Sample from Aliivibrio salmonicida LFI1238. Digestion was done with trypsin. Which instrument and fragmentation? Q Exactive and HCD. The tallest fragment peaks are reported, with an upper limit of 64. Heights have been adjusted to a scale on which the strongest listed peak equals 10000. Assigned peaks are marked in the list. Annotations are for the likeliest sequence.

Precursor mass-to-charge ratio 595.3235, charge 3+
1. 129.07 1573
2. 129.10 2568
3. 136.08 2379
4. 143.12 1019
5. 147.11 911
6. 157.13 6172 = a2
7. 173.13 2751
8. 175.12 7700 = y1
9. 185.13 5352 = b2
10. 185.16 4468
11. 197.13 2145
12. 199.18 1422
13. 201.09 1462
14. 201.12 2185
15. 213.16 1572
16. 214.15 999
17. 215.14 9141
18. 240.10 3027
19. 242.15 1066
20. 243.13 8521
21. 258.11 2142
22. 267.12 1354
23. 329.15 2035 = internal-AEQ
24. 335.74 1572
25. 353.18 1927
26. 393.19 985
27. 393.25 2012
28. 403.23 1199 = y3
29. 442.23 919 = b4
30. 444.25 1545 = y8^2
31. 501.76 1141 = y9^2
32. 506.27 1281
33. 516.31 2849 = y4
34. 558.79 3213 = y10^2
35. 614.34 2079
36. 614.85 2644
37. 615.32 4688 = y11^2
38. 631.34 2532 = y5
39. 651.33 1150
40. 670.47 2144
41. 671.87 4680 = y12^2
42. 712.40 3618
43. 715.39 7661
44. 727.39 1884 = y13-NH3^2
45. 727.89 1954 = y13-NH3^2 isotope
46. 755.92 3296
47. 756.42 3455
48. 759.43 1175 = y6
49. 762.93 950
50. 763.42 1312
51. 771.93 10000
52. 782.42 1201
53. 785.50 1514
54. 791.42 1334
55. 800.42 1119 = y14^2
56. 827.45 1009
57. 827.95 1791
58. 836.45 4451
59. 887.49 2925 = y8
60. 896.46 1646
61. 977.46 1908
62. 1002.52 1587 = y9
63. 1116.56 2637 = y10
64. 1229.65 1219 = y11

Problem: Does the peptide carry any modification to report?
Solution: No.

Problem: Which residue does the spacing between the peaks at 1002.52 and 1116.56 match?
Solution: For a gap of 114.04, the match is asparagine (N), with residue mass 114.04.

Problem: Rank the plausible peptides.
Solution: LAEQLLNDGAKDILDR - almost certain

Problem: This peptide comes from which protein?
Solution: Porphobilinogen deaminase (hemC, B6EPK1), residues 291 to 306.

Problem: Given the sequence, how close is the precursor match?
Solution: We calculate m/z 595.3231, so the error is +0.6 ppm.

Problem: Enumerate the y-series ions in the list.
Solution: y1, y3, y4, y5, y6, y8, y9, y10, y11, y12 and y14.